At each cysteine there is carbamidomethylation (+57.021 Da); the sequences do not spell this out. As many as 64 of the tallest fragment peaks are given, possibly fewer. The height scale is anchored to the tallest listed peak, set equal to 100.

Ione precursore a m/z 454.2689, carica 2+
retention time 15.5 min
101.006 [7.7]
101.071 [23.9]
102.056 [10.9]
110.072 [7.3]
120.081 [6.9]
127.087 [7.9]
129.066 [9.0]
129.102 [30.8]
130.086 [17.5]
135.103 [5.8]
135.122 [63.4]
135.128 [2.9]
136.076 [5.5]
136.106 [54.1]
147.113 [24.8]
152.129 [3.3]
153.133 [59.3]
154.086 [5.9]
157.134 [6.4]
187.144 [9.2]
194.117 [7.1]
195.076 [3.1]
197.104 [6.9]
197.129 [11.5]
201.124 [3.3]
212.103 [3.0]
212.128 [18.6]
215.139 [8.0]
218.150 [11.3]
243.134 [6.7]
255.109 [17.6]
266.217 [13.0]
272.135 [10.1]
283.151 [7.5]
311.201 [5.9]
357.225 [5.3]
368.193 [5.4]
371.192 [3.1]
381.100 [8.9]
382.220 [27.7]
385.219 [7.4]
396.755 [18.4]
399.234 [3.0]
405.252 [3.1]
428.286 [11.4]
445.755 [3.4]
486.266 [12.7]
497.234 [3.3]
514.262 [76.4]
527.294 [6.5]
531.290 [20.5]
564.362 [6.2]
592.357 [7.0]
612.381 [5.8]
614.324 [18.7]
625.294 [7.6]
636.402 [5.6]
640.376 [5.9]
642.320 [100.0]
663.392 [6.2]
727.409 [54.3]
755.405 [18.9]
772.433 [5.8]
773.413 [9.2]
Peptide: K(+6.02)YSQELK(+6.02)
Match confidence: 95%
Monoisotopic mass: 906.5213 Da; Precursor mass error: +2.1 ppm; Intensity explained: 48%; Bonds covered: 4 of 6; Protein: Ribonuclease 3 (B2X2E1); Species: Mus musculus; Neutral mass: 906.523 Da
Explained peaks:
y1: 153.133
y2: 266.217
y6: 773.413
b3: 385.219
b5: 642.320
b6: 755.405
y1-H2O: 135.122
y1-NH3: 136.106
b3-NH3: 368.193
b5-NH3: 625.294
a3: 357.225
a5: 614.324
a6: 727.409
precursor-NH3++: 445.755
int(QEL): 371.192
Imm-Q: 101.071
Imm-E: 102.056
Imm-Y: 136.076

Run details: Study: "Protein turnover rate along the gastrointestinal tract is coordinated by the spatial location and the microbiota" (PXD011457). The sample was prepared from Mus musculus. Sample details: treatment: germ-free. Proteolysis: trypsin. Note that fragmentation was by HCD.